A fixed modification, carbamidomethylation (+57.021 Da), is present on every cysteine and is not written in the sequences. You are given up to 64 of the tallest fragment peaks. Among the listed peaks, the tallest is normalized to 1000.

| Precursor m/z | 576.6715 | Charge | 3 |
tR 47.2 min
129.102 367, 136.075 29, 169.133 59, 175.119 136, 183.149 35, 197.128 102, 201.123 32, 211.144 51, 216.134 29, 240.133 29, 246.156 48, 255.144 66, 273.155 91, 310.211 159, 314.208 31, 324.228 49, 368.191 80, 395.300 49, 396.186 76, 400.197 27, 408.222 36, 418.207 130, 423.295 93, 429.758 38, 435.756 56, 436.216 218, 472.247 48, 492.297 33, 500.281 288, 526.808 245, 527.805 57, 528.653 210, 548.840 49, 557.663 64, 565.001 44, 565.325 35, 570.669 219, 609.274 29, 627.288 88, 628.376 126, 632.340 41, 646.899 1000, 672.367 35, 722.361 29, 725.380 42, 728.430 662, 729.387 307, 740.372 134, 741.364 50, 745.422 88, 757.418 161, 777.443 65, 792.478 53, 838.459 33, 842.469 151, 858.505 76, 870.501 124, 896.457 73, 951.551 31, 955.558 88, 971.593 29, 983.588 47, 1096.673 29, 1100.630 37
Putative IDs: {"GSKYPVLLLEKPLDR": "very strong, 99%"}
Modified residues: none
Chemical formula: C80H134N20O22
Error: -3.2 ppm
Identified fragments: Imm-Y 136.08 | internal-PV-CO 169.13 | y(1) 175.12 | internal-PL-CO 183.15 | internal-PV 197.13 | internal-PL 211.14 | internal-SK 216.13 | b(3)-H2O 255.14 | b(3) 273.16 | internal-PVL 310.21 | a(4) 408.22 | b(4)-H2O 418.21 | internal-PVLL 423.30 | b(8) 2+ 429.76 | y(7) 2+ 435.76 | b(4) 436.22 | y(8) 2+ 492.30 | y(4) 500.28 | y(13) 3+ 528.65 | y(9) 2+ 548.84 | y(14) 3+ 557.66 | parent-H2O 3+ 570.67 | y(5) 628.38 | b(6) 632.34 | y(11) 2+ 646.90 | y(12) 2+ 728.43 | b(7) 745.42 | y(6) 757.42 | b(14) 2+ 777.44 | y(13) 2+ 792.48 | b(8) 858.51 | y(7) 870.50 | b(9) 971.59 | y(8) 983.59 | y(9) 1096.67 | b(10) 1100.63

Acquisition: Sample source (organism): Homo sapiens. These are HCD spectra.